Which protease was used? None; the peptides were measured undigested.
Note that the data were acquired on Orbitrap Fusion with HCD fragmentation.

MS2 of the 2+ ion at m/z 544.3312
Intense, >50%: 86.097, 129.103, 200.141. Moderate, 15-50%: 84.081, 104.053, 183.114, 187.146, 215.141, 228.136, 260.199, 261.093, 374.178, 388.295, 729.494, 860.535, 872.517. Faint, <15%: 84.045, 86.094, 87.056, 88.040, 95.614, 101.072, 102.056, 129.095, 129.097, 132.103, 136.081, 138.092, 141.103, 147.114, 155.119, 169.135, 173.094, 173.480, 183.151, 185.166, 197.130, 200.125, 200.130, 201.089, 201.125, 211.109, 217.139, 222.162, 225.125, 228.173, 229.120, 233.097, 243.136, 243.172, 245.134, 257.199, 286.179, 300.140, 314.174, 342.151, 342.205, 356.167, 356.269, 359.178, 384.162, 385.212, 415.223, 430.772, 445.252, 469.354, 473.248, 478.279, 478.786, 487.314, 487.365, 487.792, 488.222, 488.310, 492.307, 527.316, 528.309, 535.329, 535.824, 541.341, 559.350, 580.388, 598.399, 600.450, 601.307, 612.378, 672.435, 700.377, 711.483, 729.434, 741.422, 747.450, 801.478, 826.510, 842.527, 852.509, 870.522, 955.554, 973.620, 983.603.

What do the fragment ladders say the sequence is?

The precursor at m/z 544.3312, charge 2+, has a neutral mass of 1086.648 Da.

Beginning at water plus a proton (19.018), read the y ions from the C-terminus:
y1 132.103: +113.085 = L/I
y2 260.199: +128.096 = K
y3 388.295: +128.096 = K
y4 487.365: +99.070 = V
y5 600.450: +113.085 = L/I
y6 729.494: +129.044 = E
y7 860.535: +131.041 = M
y8 973.620: +113.085 = L/I
From the last y ion up to MH+: 114.04 = N

b ladder as read from the N-terminus, with a proton (1.007) as the base:
b2 228.136: +227.129 = a mass that would fit A + R, or L/I + N, or Q + V
b3 359.178: +131.042 = M
b4 488.222: +129.044 = E
b5 601.307: +113.085 = L/I
b6 700.377: +99.070 = V
From the final b ion to the whole peptide (MH+ minus water): 369.27 = a gap, not read here

NLMEIVKKL matches; calculated mass 1086.647 Da. The steps do not tell L from I, so the letters chosen there are not shown by the ladders.

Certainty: 99%
Fragment annotation: 84.045 = immonium E-H2O, 84.081 = immonium K-NH3, 86.097 = immonium L/I, 87.056 = a1, 102.056 = immonium E, 104.053 = immonium M, 132.103 = y1, 200.141 = a2, 211.109 = b2-NH3, 217.139 = LM-CO internal, 225.125 = EI-H2O internal, 228.136 = b2, 228.173 = VK internal, 233.097 = ME-CO internal, 243.136 = EI internal, 243.172 = y2-NH3, 245.134 = LM internal, 257.199 = KK internal, 260.199 = y2, 261.093 = ME internal, 342.151 = b3-NH3, 342.205 = EIV internal, 356.167 = LME-H2O internal, 356.269 = VKK internal, 359.178 = b3, 374.178 = LME internal, 388.295 = y3, 430.772 = y7^2, 469.354 = y4-H2O, 473.248 = MEIV internal, 478.786 = b8^2, 487.314 = y8^2, 487.365 = y4, 488.222 = b4, 535.329 = precursor-H2O^2, 535.824 = precursor-NH3^2, 600.450 = y5, 601.307 = b5, 700.377 = b6, 711.483 = y6-H2O, 729.494 = y6, 842.527 = y7-H2O, 860.535 = y7, 973.620 = y8
Probable second peptide in the scan: TLAEIAKVEL [z=2] - 215.141 = b2, 286.179 = b3, 415.223 = b4, 488.310 = y4, 528.309 = b5, 559.350 = y5, 672.435 = y6, 801.478 = y7, 826.510 = b8, 872.517 = y8, 955.554 = b9